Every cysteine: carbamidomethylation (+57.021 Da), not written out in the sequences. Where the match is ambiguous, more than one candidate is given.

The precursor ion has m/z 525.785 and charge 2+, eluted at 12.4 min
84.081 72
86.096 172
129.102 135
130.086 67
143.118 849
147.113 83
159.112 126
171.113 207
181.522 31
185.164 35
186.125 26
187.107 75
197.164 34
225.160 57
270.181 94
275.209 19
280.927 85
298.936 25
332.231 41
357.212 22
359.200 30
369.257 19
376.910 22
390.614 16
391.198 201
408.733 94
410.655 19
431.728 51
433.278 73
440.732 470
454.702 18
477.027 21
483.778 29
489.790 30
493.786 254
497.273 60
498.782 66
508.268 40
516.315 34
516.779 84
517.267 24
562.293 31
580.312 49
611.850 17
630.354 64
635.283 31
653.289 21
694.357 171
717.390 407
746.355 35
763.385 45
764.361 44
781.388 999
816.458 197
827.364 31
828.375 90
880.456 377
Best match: GLVSNM(ox)TGKK, probability 99%
PTMs: oxidation on M6 | Calculated monoisotopic mass: 1049.5539 Da | Intensity explained: 87% | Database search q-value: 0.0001 | Protein: DUF1995 domain-containing protein (KIW84_057013, A0A9D4X4Q5) | Residues: 335-344 | Precursor neutral mass: 1049.555 Da
Assigned peaks:
84.081 72 K-NH3 immonium
86.096 172 L/I immonium
129.102 135 y1-H2O
130.086 67 y1-NH3
143.118 849 a2
147.113 83 y1
159.112 126 int. VS-CO
171.113 207 b2
181.522 31 unassigned
185.164 35 unassigned
186.125 26 int. GK
187.107 75 int. VS
197.164 34 unassigned
225.160 57 unassigned
270.181 94 b3
275.209 19 y2
280.927 85 unassigned
298.936 25 unassigned
332.231 41 y3
357.212 22 b4
359.200 30 y7-CH4SO²⁺
369.257 19 unassigned
376.910 22 unassigned
390.614 16 unassigned
391.198 201 y7²⁺
408.733 94 y8-CH4SO²⁺
410.655 19 unassigned
431.728 51 y8-H2O²⁺
433.278 73 y4
440.732 470 y8²⁺
454.702 18 unassigned
477.027 21 unassigned
483.778 29 unassigned
489.790 30 unassigned
493.786 254 prec-CH4SO²⁺
497.273 60 y9²⁺
498.782 66 unassigned
508.268 40 unassigned
516.315 34 y5-CH4SO
516.779 84 prec-H2O²⁺
517.267 24 prec-NH3²⁺
562.293 31 unassigned
580.312 49 y5
611.850 17 unassigned
630.354 64 y6-CH4SO
635.283 31 unassigned
653.289 21 unassigned
694.357 171 y6
717.390 407 y7-CH4SO
746.355 35 unassigned
763.385 45 unassigned
764.361 44 y7-NH3
781.388 999 y7
816.458 197 y8-CH4SO
827.364 31 unassigned
828.375 90 unassigned
880.456 377 y8

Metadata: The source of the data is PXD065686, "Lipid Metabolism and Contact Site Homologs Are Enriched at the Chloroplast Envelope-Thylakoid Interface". Sample source (organism): Lathyrus oleraceus. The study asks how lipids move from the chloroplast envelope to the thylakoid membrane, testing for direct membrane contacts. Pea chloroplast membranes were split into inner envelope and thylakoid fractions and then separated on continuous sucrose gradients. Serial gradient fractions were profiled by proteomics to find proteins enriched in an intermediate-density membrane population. Conditions of this sample: material: chloroplast membrane fraction; extract: sucrose gradient membrane fraction, in-gel tryptic digest. Enzymatic digestion was performed using trypsin. MS/MS acquired on Orbitrap Eclipse.